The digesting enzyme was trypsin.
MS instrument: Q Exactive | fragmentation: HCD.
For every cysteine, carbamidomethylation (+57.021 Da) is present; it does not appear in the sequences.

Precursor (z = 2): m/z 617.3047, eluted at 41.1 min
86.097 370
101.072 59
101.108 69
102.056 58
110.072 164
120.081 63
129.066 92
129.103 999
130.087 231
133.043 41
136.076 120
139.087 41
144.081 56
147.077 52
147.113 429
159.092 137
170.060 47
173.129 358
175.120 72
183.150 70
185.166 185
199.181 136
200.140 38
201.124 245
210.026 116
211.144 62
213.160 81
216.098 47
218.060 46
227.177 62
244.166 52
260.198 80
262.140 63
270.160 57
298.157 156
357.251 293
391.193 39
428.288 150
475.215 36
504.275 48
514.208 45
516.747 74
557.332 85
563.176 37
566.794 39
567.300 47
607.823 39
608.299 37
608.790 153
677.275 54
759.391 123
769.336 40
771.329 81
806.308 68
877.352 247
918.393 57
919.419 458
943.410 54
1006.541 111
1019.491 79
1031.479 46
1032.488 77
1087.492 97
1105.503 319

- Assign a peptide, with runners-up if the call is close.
  KWCSDEAPIK - 99%

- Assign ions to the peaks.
  147.113 y1, 260.198 y2, 357.251 y3, 428.288 y4, 557.332 y5, 759.391 y7, 919.419 y8, 1105.503 y9, 475.215 b3, 677.275 b5, 877.352 b7, 1087.492 b9, 129.103 y1-H2O, 130.087 y1-NH3, 298.157 b2-NH3, 101.108 a1, 608.299 prec-H2O^2, 608.790 prec-NH3^2, 183.150 internal PI-CO, 211.144 internal PI, 86.097 Imm-L/I, 102.056 Imm-E, 133.043 Imm-C(cam), 159.092 Imm-W

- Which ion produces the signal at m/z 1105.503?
  m/z 1105.503, ion y9, the last 9 residues (WCSDEAPIK), charge 1+.

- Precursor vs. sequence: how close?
  The calculated m/z is 617.3003, so the error is +7.2 ppm.

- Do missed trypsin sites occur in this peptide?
  Yes: after K1 (1 in all).

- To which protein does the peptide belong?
  ADF-H domain-containing protein (NEMVEDRAFT_v1g236760, A7RYS8), residues 105 to 114.